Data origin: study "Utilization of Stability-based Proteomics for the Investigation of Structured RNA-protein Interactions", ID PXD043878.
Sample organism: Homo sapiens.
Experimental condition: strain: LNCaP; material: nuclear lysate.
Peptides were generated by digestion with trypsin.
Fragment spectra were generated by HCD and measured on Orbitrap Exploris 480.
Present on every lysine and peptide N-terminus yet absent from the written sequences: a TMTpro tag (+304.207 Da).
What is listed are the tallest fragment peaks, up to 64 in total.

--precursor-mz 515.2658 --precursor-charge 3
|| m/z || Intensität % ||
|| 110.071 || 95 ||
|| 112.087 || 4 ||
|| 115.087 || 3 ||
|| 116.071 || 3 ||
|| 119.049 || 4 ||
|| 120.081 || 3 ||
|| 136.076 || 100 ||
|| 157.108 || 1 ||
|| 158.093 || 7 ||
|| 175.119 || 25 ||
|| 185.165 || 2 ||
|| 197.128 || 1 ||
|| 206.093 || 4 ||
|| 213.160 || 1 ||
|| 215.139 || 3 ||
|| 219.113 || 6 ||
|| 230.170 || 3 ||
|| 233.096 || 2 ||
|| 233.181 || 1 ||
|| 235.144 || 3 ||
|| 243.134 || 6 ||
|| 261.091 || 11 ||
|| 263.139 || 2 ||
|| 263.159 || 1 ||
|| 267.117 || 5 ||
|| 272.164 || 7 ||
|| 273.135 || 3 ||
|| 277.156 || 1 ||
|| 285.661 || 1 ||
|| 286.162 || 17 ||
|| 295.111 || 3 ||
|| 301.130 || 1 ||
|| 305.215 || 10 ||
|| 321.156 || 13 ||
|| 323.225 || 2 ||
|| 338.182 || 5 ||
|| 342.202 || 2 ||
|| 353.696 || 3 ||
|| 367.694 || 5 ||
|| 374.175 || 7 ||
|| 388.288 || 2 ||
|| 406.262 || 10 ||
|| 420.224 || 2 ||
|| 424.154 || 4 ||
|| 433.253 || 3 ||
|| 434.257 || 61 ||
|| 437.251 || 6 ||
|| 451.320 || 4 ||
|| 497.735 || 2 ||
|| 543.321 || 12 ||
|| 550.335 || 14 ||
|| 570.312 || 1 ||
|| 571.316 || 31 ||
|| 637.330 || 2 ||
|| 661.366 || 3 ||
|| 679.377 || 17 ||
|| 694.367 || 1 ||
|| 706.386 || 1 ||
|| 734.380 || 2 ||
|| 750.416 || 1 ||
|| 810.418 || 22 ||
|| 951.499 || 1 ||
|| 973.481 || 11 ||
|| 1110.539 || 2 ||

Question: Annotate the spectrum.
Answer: 175.119 [y1 +R], 338.182 [y2 +Y], 437.251 [y3 +V], 550.335 [y4 +L], 679.377 [y5 +E], 810.418 [y6 +M], 973.481 [y7 +Y], 1110.539 [y8 +H], 434.257 [b1 +E], 571.316 [b2 +H], 286.162 [b2^2+], 734.380 [b3 +Y], 367.694 [b3^2+], 497.735 [b5^2+ +ME], 157.108 [y1-18], 158.093 [y1-17], 321.156 [y2-17], 420.224 [y3-17], 661.366 [y5-18], 277.156 [b2-18^2+], 406.262 [a1], 543.321 [a2], 706.386 [a3], 185.165 [int(LV-28)], 213.160 [int(LV)], 215.139 [int(EL-28)], 233.096 [int(ME-28)], 235.144 [int(VY-28)], 243.134 [int(EL)], 261.091 [int(ME)], 263.139 [int(VY)], 267.117 [int(YM-28)], 273.135 [int(HY-28)], 295.111 [int(YM)], 301.130 [int(HY)], 342.202 [int(ELV)], 374.175 [int(MEL)], 424.154 [int(YME)], 110.071 [immonium H], 112.087 [immonium R-17], 136.076 [immonium Y], 305.215 [intact tag]

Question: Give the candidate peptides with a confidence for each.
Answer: EHYMELVYR - near certain

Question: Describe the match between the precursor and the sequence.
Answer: The theoretical m/z is 515.2681, which gives an error of -4.5 ppm.

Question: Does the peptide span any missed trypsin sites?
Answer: Count: 0.

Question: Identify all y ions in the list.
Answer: y1, y2, y3, y4, y5, y6, y7 and y8.